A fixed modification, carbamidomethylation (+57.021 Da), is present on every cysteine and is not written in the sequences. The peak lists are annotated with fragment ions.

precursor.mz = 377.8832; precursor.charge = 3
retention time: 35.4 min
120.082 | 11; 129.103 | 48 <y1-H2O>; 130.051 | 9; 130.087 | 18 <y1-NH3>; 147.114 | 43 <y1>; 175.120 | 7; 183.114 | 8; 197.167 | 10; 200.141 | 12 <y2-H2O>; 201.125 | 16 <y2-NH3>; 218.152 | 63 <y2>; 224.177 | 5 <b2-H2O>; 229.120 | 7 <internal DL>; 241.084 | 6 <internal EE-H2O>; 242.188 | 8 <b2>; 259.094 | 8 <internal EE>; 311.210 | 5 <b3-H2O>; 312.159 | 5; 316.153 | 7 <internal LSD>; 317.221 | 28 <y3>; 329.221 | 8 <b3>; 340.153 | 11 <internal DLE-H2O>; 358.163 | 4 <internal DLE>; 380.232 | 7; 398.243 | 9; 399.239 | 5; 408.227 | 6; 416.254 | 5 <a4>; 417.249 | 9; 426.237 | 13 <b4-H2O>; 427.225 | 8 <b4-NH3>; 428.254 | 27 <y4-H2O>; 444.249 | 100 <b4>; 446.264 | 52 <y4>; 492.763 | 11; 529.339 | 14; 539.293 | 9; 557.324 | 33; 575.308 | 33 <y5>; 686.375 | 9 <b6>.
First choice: KLSDLEEVAK
Estimated probability: 99%
Not ruled out: none in contention
Intensity explained: 78%
Backbone bonds with an ion: 8 of 9
Organism: Homo sapiens
Observed mass: 1130.628 Da

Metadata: The sample derives from Homo sapiens. Protease for the digest: trypsin. Fragmentation used: HCD.